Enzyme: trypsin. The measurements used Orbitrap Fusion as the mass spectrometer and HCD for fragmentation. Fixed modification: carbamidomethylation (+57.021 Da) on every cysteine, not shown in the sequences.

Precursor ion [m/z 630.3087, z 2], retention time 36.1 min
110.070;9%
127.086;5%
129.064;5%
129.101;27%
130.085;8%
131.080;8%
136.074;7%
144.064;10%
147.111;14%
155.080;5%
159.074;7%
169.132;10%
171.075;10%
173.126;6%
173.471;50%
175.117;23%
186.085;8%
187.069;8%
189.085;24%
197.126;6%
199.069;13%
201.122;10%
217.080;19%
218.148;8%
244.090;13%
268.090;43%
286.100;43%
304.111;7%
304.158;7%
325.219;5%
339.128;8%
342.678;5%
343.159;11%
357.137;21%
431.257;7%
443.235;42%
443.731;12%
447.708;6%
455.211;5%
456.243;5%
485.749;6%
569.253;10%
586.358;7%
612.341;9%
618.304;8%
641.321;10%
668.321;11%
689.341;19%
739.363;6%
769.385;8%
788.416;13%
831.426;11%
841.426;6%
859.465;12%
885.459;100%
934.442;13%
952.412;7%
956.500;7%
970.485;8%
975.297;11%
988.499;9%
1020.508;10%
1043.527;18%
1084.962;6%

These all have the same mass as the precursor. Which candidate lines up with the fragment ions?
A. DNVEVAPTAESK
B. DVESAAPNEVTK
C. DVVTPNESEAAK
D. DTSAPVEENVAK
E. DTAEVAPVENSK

Answer D: DTSAPVEENVAK. b and y ions matched to peaks: 1 for A, 1 for B, 2 for C, 10 for D and 3 for E.

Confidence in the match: 99%
Fragment matches: y1 147.111; y2 218.148; y4 431.257; y6 689.341; y8 885.459; y8 2+ 443.235; y9 956.500; y10 1043.527; b2 217.080; b3 304.111; y1-H2O 129.101; y1-NH3 130.085; y2-NH3 201.122; b2-H2O 199.069; b3-H2O 286.100; b4-H2O 357.137; a2 189.085; int. SA-CO 131.080; int. SA 159.074; int. PV-CO 169.132; int. PV 197.126; int. EN 244.090; int. ENV 343.159; int. PVEE 455.211; int. PVEEN 569.253; int. PVEENV 668.321